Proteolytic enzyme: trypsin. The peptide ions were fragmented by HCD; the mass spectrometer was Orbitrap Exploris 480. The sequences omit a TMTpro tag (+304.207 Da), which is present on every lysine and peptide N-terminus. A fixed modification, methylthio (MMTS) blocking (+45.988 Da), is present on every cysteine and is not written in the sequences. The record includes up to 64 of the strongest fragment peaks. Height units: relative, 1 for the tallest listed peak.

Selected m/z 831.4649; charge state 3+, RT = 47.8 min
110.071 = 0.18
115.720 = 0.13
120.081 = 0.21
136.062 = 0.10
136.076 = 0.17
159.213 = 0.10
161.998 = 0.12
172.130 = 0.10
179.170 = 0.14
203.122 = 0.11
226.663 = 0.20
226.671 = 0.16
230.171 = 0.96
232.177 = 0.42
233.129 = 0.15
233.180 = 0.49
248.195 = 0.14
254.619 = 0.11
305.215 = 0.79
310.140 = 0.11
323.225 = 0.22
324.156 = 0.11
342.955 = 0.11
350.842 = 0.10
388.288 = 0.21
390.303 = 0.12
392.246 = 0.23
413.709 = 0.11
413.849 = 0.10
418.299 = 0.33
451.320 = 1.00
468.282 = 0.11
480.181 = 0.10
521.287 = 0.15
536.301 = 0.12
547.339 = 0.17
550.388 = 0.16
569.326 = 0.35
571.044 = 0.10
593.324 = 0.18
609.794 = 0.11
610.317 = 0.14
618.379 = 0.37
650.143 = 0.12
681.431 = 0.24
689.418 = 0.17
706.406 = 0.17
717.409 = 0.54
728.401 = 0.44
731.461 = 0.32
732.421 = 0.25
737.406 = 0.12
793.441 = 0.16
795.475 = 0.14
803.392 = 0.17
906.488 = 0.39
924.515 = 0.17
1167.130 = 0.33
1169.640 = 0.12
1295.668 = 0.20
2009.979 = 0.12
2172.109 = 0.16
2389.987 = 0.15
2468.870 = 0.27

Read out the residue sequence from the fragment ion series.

Charge 3+ and m/z 831.4649 put the neutral mass of the precursor at 2491.373 Da.

For the y series, read from the C-terminus and start from water plus a proton (19.018):
y1 451.320: +432.302 = K(+304.21)
y2 550.388: +99.068 = V
y3 681.431: +131.043 = M
y4 795.475: +114.044 = N
y5 924.515: +129.040 = E
Between the last y ion and the whole peptide (MH+): 1567.87 = an open gap

b series read N-terminus first; origin at a proton (1.007):
b1 392.246: +391.239 = S with the terminal +304.21
b3 536.301: +144.055 = a gap, perhaps G + S
b4 593.324: +57.023 = G
b5 706.406: +113.082 = L/I
b6 793.441: +87.035 = S

The complement of y 924.515 lies 775.43 from b 793.441: an open gap

Sequence with mass gaps: S(144.055 Da)GLS(775.43 Da)ENMVK. Mass does not tell L from I, so L stands for either.

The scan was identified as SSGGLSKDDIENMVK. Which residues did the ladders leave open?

The gap of 144.055 is SG, calculated 144.053.
The gap of 775.43 is K(+304.21)DDI, calculated 775.440.
The whole peptide comes to 2491.377 Da, against 2491.373 measured.

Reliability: 0.99
Peaks accounted for:
| m/z | ion |
|---|---|
| 451.320 | y1 |
| 550.388 | y2 |
| 681.431 | y3 |
| 795.475 | y4 |
| 924.515 | y5 |
| 392.246 | b1 |
| 536.301 | b3 |
| 593.324 | b4 |
| 706.406 | b5 |
| 793.441 | b6 |
| 728.401 | b9++ |
| 906.488 | b12++ |
| 305.215 | whole tag |